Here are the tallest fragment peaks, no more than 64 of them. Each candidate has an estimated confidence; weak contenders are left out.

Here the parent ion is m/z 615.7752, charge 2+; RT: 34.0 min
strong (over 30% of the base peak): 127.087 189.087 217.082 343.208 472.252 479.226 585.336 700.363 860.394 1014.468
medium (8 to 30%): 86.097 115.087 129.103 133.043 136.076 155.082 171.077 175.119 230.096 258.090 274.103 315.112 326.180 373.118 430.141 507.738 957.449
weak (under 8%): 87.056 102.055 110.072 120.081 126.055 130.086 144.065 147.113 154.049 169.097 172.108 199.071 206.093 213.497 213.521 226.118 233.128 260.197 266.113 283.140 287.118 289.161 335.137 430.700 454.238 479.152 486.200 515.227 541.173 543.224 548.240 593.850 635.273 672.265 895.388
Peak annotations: 86.097 imm. L/I, 102.055 imm. E, 127.087 int. GP-CO, 133.043 imm. C(cam), 155.082 int. GP, 169.097 int. PA, 175.119 y1, 189.087 a2, 199.071 b2-H2O, 217.082 b2, 230.096 int. PC(cam)-CO, 258.090 int. PC(cam), 274.103 b3, 315.112 int. GPC(cam), 326.180 y3-NH3, 343.208 y3, 373.118 int. PC(cam)D, 430.141 int. GPC(cam)D, 430.700 y7^2, 454.238 y4-H2O, 472.252 y4, 479.226 y8^2, 486.200 int. PC(cam)DL, 507.738 y9^2, 585.336 y5, 700.363 y6, 860.394 y7, 957.449 y8, 1014.468 y9
Sequences that fit:
  SEGPC(cam)DLEPAR - 99%
Modified residues: carbamidomethylation on C5 | Formula: C49H79N15O20S | Theoretical neutral mass: 1229.5347 Da | Backbone bonds with an ion: 8 of 10 | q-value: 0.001 | Protein: Salivary lipocalin (DPMN_165829, A0A9D4IX11) | Organism: Dreissena polymorpha | Stretches of unproven order: S1-E2, P9-A10

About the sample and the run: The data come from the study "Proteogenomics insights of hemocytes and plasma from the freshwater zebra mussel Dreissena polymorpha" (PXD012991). The sample analysed here came from Dreissena polymorpha. Peptides were produced with trypsin as the protease. The mass spectrometer used for acquisition was Q Exactive.